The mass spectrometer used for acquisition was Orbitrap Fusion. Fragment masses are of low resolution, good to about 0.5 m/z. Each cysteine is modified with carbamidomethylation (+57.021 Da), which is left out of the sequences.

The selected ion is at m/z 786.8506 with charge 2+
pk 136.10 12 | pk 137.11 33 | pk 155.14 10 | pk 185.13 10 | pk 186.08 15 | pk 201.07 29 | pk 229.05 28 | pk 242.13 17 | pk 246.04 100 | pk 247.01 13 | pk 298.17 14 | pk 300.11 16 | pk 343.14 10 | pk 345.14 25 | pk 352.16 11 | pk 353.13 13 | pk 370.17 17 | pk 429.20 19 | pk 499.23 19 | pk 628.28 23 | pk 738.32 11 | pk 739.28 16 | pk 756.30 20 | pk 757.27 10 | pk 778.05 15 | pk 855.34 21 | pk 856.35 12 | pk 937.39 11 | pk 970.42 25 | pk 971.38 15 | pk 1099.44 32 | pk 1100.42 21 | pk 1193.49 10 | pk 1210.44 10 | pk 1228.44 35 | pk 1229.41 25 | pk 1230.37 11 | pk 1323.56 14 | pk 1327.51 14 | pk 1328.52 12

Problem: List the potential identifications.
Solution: {"MNVEEDVQEEQSK[+8.0142]": "99%"}

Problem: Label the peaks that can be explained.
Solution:
137.11 y1-H2O
155.14 y1
229.05 b2-NH3
242.13 y2
246.04 b2
345.14 b3
352.16 y3-H2O
353.13 y3-NH3
370.17 y3
499.23 y4
628.28 y5
738.32 y6-H2O
739.28 y6-NH3
756.30 y6
757.27 y6 13C
778.05 parent-H2O^2
855.34 y7
856.35 y7 13C
970.42 y8
971.38 y8 13C
1099.44 y9
1100.42 y9 13C
1210.44 y10-H2O
1228.44 y10
1229.41 y10 13C
1327.51 y11
1328.52 y11 13C

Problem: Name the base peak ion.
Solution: At m/z 246.04: b2, corresponding to the first 2 residues (MN), charge 1+.

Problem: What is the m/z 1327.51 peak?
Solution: Identity of m/z 1327.51: y11 - the last 11 residues (VEEDVQEEQSK), charge 1+.